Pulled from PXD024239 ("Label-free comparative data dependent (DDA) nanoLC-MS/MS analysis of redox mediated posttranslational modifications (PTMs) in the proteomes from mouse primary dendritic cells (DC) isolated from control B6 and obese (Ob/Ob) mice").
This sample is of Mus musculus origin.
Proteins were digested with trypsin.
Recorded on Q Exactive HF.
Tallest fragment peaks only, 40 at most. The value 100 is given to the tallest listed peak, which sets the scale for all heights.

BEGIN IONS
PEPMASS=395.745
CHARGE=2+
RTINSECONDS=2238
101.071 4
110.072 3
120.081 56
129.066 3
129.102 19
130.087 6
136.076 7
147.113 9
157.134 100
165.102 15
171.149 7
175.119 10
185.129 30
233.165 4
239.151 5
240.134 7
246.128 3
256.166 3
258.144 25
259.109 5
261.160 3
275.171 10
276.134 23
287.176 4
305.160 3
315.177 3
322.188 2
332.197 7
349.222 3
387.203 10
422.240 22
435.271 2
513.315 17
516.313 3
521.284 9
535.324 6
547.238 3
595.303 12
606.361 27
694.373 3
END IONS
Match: AIALFQK
ID confidence: 0.98
Also possible: nothing close
Modified residues: none
From protein: Valine--tRNA ligase (Vars1, Q9Z1Q9)
Organism: Mus musculus
Measured neutral mass: 789.475 Da
Fragment assignments: immonium Q 101.071, immonium F 120.081, y_1-H2O 129.102, y_1-NH3 130.087, y_1 147.113, a_2 157.134, b_2 185.129, int LF-CO 233.165, b_3 256.166, y_2-NH3 258.144, int LF 261.160, y_2 275.171, int FQ 276.134, int ALF 332.197, y_3 422.240, b_5 516.313, y_4 535.324, y_5 606.361